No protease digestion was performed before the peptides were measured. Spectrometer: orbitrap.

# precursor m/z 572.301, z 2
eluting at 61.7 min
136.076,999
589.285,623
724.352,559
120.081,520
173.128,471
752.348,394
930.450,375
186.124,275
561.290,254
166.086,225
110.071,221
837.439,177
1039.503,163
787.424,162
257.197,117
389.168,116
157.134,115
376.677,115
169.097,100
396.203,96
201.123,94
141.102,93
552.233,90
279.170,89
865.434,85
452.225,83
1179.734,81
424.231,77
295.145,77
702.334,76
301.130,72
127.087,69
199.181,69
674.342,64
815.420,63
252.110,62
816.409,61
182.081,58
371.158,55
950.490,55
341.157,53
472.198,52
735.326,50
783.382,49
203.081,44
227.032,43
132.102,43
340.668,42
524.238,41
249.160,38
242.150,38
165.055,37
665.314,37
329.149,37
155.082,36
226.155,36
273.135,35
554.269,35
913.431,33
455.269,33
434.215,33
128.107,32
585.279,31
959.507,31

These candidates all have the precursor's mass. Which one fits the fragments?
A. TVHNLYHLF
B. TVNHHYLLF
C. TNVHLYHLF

(B)

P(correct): 98%
Identified fragments: 110.071: Imm-H, 120.081: Imm-F, 136.076: Imm-Y, 166.086: y1, 173.128: a2, 201.123: b2, 252.110: NH internal, 273.135: HY-CO internal, 279.170: y2, 295.145: b5++, 301.130: HY internal, 376.677: b6++, 389.168: NHH internal, 424.231: a4, 434.215: b4-H2O, 452.225: b4, 552.233: NHHY internal, 561.290: a5, 589.285: b5, 724.352: a6, 735.326: b6-NH3, 752.348: b6, 837.439: a7, 865.434: b7